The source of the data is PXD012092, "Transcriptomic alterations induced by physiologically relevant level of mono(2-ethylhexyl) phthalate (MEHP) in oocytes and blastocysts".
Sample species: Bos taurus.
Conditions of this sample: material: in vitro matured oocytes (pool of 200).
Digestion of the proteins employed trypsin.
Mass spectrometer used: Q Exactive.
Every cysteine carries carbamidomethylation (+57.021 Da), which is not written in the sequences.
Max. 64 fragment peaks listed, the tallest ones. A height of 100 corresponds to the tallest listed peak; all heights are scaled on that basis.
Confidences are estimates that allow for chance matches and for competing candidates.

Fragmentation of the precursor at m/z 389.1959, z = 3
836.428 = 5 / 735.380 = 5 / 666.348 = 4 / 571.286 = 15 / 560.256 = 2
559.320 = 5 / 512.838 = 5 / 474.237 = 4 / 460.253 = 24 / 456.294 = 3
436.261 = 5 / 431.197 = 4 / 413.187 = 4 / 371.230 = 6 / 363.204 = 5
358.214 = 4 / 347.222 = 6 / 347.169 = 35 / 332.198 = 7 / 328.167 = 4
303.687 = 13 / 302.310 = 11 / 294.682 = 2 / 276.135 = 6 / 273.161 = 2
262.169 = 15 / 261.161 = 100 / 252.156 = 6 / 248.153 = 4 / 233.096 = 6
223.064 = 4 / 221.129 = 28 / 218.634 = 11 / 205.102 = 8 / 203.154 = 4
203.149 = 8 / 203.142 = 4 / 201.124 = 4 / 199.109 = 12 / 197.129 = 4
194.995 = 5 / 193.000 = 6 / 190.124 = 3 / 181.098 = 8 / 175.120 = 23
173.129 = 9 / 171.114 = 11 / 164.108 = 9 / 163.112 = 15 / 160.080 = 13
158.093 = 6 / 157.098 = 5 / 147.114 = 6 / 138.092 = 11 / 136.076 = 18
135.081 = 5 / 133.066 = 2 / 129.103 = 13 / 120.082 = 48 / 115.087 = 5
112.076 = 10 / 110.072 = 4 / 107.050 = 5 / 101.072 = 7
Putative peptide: MTPTFQLGDR (very strong)
Mods: none
Elemental formula: C50H80N14O16S
Precursor error: +5.2 ppm
Explained intensity: 30%
Species: Bos taurus
Order taken from the database: M1-T2, F5-Q6, G8-D9
Explained peaks: 101.07: immonium Q | 120.08: immonium F | 158.09: y1-NH3 | 175.12: y1 | 205.10: a2 | 233.10: b2 | 347.17: y3 | 413.19: b4-H2O | 431.20: b4 | 460.25: y4 | 474.24: internal-PTFQ | 560.26: b5-H2O | 571.29: y5-NH3 | 735.38: y6 | 836.43: y7